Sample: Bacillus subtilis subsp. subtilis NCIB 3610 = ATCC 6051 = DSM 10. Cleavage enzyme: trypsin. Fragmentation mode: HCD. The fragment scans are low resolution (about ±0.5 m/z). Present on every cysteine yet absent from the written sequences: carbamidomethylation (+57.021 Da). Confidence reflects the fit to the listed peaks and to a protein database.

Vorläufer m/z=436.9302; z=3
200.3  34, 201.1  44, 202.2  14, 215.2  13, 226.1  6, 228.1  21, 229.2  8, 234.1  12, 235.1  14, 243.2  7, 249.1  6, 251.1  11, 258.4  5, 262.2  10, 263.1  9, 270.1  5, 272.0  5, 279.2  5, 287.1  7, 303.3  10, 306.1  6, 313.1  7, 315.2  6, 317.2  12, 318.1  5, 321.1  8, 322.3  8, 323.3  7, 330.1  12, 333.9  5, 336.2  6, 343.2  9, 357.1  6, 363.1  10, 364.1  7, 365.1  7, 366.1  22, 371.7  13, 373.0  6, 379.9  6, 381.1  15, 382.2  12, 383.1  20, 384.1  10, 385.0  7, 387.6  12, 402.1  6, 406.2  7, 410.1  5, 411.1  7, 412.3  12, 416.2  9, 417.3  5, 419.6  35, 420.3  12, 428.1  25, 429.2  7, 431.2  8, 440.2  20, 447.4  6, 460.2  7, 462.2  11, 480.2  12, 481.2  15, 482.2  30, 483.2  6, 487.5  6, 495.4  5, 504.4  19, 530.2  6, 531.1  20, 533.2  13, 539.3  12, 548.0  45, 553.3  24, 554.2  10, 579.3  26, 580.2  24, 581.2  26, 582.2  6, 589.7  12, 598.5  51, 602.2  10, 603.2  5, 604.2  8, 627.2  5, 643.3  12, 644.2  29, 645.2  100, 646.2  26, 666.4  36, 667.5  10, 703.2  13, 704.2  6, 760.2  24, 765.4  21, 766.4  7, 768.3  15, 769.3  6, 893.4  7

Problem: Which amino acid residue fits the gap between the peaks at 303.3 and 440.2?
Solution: Gap of 136.9 observed, consistent with residue mass 137.1 for histidine (H).

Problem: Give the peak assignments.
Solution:
| m/z | ion |
|---|---|
| 303.3 | y2 +KR |
| 440.2 | y3 +H |
| 553.3 | y4 +L |
| 666.4 | y5 +I |
| 333.9 | y5++ |
| 765.4 | y6 +V |
| 383.1 | y6++ |
| 893.4 | y7 +Q |
| 447.4 | y7++ |
| 504.4 | y8++ +N |
| 548.0 | y9++ +S |
| 598.5 | y10++ +T |
| 215.2 | b2 +IT |
| 416.2 | b4 +SN |
| 643.3 | b6 +QV |
| 322.3 | b6++ |
| 554.2 | y4 isotope |
| 667.5 | y5 isotope |
| 766.4 | y6 isotope |

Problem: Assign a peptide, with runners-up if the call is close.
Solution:
- ITSNQVILHKR, probability 0.99

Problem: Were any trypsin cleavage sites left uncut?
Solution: 1, C-terminal to K10.

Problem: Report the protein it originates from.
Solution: Plipastatin synthase subunit E (ppsE, O31827), residues 1269 to 1279.